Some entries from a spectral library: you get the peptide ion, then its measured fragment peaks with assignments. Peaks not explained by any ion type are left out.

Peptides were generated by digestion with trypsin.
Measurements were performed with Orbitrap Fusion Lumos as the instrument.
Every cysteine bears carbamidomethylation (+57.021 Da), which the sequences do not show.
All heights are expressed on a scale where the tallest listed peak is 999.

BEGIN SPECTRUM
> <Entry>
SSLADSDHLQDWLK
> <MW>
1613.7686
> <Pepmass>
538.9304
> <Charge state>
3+
Ion m/z      Abund        Annotation
--------------------------------------
110.071      75           imm(H)
129.102      137          y1-H2O
130.086      119          y1-NH3
147.076      255          a2
147.113      265          y1
157.133      71           int(LA-CO)
159.091      123          imm(W)
173.128      126          int(SL-CO)
175.071      179          b2
185.128      57           int(LA)
187.071      33           int(AD)
201.123      54           int(SL)
242.150      35           int(LQ)
260.197      116          y2
270.144      161          b3-H2O
446.276      151          y3
561.302      145          y4
655.309      56           y11-H2O++
689.367      104          y5
764.381      48           y13++
802.441      222          y6
939.508      200          y7
1141.563     260          y9
1238.579     53           y10-H2O
1256.590     471          y10
1327.626     999          y11
1440.708     321          y12
END SPECTRUM
Probability: 99%

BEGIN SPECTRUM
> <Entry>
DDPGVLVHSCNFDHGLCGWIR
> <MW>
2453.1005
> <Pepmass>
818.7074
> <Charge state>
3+
Ion m/z      Abund        Annotation
--------------------------------------
110.071      272          imm(H)
155.081      236          int(PG)
175.118      122          y1
203.066      59           a2
225.098      79           int(HS)
231.061      38           b2
237.135      67           int(VH)
248.069      29           int(SC)
254.149      295          int(PGV)
270.107      34           int(DPG)
270.180      30           int(GVL)
271.177      31           y2-NH3
350.218      50           int(LVH)
367.123      52           b4-H2O
367.234      209          int(PGVL)
385.134      212          b4
456.212      32           a5
466.302      54           int(PGVLV)
484.203      117          b5
531.298      61           y4
597.288      72           b6
630.800      36           y10++
691.334      186          y5
696.359      49           b7
804.416      132          y6
861.440      568          y7
998.497      659          y8
1113.530     212          y9
1260.597     59           y10
1374.635     36           y11
1534.670     100          y12
1603.687     79           y13-H2O
1621.694     589          y13
1740.746     334          y14-H2O
1758.757     999          y14
1839.813     80           y15-H2O
1857.825     239          y15
1970.906     415          y16
2069.987     81           y17
2126.994     183          y18
2206.040     69           y19-H2O
2224.047     434          y19
END SPECTRUM
Probability: 99%

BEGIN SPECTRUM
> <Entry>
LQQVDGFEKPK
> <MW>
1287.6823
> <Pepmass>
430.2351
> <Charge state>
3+
Ion m/z      Abund        Annotation
--------------------------------------
101.071      45           imm(Q)
120.081      274          imm(F)
129.102      999          y1-H2O
130.086      33           y1-NH3
147.113      72           y1
225.123      59           b2-NH3
226.155      118          y2-H2O
242.150      97           b2
244.165      307          y2
320.124      39           int(DGF)
353.198      37           y6++
370.208      42           b3
372.260      85           y3
410.715      25           y7++
449.168      36           int(DGFE)
483.293      58           y4-H2O
501.305      140          y4
515.274      41           y9-H2O++
579.801      37           y10-NH3++
705.395      129          y6
802.411      26           y7-H2O
820.417      192          y7
919.494      62           y8
1030.530     88           y9-NH3
END SPECTRUM
Probability: 99%